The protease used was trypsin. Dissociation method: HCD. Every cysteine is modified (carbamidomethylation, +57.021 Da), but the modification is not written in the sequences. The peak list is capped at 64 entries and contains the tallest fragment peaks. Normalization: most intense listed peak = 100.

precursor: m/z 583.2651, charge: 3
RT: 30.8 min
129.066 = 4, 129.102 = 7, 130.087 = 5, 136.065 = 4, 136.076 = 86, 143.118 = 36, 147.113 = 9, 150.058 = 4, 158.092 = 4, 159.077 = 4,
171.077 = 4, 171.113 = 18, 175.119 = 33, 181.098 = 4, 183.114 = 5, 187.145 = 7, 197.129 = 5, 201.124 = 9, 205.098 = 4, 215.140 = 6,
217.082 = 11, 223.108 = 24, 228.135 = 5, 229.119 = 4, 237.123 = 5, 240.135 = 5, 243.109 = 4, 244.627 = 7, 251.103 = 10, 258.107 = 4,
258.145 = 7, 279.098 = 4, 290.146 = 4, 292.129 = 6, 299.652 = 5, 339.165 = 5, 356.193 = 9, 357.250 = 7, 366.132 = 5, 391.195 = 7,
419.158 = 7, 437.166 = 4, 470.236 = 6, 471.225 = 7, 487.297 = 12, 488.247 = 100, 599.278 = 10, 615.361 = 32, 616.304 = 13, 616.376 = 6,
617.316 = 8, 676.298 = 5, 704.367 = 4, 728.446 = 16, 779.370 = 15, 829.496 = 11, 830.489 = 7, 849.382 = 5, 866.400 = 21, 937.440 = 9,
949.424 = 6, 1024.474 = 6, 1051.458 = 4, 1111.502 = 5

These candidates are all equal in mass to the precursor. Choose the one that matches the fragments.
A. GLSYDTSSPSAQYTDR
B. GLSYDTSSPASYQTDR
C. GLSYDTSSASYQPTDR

Candidate C. Totals of matched b and y ions: 8 for A, 8 for B and 13 for C.

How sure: 99%
Identified fragments:
136.076 → immonium Y
143.118 → a2
158.092 → y1-NH3
159.077 → internal-SA
171.113 → b2
175.119 → y1
183.114 → internal-LS-H2O
201.124 → internal-LS
217.082 → internal-DT
223.108 → internal-SY-CO
240.135 → b3-H2O
244.627 → y4^2
251.103 → internal-SY
258.145 → b3
279.098 → internal-YD
290.146 → y2
292.129 → internal-YQ
299.652 → y5-H2O^2
366.132 → internal-SYD
391.195 → y3
470.236 → y4-H2O
471.225 → y4-NH3
488.247 → y4
599.278 → y5-NH3
616.304 → y5
779.370 → y6
849.382 → y7-NH3
866.400 → y7
937.440 → y8
1024.474 → y9
1111.502 → y10